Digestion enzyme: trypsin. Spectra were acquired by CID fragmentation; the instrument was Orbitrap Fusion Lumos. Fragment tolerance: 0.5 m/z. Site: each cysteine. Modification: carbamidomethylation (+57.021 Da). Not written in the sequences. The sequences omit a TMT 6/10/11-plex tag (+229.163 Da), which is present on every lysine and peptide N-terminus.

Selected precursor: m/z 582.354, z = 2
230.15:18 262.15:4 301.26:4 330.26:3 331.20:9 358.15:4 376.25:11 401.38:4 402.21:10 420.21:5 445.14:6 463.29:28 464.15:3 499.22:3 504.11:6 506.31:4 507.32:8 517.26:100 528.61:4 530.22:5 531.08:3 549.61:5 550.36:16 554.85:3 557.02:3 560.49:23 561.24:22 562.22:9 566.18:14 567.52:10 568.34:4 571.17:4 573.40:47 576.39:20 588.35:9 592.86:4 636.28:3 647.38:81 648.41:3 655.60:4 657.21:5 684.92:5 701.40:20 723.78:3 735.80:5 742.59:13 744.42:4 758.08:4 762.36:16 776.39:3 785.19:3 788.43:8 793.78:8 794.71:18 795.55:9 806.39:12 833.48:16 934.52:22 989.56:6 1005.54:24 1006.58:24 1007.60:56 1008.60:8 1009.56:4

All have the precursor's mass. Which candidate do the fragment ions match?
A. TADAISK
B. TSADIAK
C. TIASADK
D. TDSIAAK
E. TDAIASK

Best fit: A
Series b and y, matched ions: 12 for A, 5 for B, 5 for C, 4 for D and 8 for E.

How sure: 99%
Interpreted peaks: 376.25 y1; 463.29 y2; 576.39 y3; 647.38 y4; 762.36 y5; 833.48 y6; 331.20 b1; 402.21 b2; 517.26 b3; 588.35 b4; 701.40 b5; 788.43 b6; 358.15 y1-H2O; 744.42 y5-H2O; 499.22 b3-H2O; 573.40 parent-H2O++; 464.15 y2 M+1; 648.41 y4 M+1